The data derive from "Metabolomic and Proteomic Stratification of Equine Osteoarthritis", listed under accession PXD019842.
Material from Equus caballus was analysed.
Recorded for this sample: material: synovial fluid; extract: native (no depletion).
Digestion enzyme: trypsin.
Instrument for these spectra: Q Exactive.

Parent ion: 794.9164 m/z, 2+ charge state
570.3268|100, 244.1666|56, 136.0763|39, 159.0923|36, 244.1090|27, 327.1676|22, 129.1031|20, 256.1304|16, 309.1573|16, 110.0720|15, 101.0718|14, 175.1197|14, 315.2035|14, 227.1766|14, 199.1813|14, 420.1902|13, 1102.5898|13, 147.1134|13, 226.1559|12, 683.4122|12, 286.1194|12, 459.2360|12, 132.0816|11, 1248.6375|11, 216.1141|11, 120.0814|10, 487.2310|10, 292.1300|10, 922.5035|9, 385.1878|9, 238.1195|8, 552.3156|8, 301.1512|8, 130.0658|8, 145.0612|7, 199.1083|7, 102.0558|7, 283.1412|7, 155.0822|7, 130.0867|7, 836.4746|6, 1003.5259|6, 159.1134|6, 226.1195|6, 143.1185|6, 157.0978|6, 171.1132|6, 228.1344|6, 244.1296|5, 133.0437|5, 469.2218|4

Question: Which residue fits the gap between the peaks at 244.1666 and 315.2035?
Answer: For a gap of 71.0369, the match is alanine (A), with residue mass 71.0371.

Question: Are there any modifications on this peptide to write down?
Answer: Yes. Mods: carbamidomethylation on the N-terminus.

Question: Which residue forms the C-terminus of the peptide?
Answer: Lysine, K.

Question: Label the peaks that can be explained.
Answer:
ion	m/z
y(1)	147.11
y(2)	244.17
y(3)	315.20
y(6)	570.33
y(7)	683.41
y(10)	1102.59
b(1)	145.06
b(2)	244.13
b(3)	301.15
b(4)	487.23
y(1)-H2O	129.10
y(1)-NH3	130.09
y(2)-H2O	226.16
y(6)-H2O	552.32
y(9)-NH3	922.50
b(2)-H2O	226.12
b(3)-H2O	283.14
b(4)-H2O	469.22
a(4)	459.24
int(PG)	155.08
int(VG)	157.10
int(GW-CO)	216.11
int(PGT-H2O)	238.12
int(GW)	244.11
int(PGT)	256.13
int(YQ)	292.13
int(PGTA)	327.17
int(YQQ)	420.19
Q immonium	101.07
Y immonium	136.08
W immonium	159.09

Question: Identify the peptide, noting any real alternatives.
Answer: [+57.0215]-SVGWYQQIPGTAPK
Estimated confidence: fairly confident
Alternative assignments: none in contention

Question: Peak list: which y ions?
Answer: y1, y2, y3, y6, y7 and y10.